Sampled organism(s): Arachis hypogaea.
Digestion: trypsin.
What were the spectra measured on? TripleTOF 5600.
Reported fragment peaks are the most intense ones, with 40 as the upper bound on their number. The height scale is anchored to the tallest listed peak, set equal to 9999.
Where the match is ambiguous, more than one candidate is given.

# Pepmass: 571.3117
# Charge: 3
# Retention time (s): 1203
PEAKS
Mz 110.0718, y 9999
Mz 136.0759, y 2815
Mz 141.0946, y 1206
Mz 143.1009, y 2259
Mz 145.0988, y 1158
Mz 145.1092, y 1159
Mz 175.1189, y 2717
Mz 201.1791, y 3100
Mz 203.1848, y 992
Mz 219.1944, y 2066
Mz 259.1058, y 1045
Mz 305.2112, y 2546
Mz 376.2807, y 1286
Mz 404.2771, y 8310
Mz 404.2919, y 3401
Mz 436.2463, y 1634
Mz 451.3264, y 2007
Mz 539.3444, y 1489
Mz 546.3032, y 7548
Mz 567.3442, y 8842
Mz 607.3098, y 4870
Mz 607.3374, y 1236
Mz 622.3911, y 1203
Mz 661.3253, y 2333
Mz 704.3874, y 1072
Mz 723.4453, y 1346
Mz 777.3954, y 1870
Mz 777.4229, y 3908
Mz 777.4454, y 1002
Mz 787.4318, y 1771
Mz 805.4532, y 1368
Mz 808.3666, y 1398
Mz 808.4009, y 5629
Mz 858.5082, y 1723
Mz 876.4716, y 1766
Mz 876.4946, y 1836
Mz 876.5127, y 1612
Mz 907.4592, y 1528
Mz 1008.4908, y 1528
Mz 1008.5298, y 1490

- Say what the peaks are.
  - 175.1189: y(1)
- 546.3032: y(5)
- 661.3253: y(6)
- 808.4009: y(7)
- 907.4592: y(8)
- 1008.5298: y(9)
- 404.2771: b(1)
- 567.3442: b(2)
- 805.4532: b(4)
- 787.4318: b(4)-18
- 376.2807: a(1)
- 539.3444: a(2)
- 259.1058: SGN internal
- 110.0718: H immonium
- 136.0759: Y immonium
- 305.2112: tag ion

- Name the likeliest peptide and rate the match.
  (+304.21)-VYHTVFDSGNLR [99%]

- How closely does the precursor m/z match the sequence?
  By calculation the m/z is 571.3072, which means an error of +8.0 ppm.

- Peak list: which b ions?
  b1, b2 and b4.

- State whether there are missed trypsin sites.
  No, none.

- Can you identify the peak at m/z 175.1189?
  m/z 175.1189 is labelled y(1), which refers to the last residue (R), charge 1+.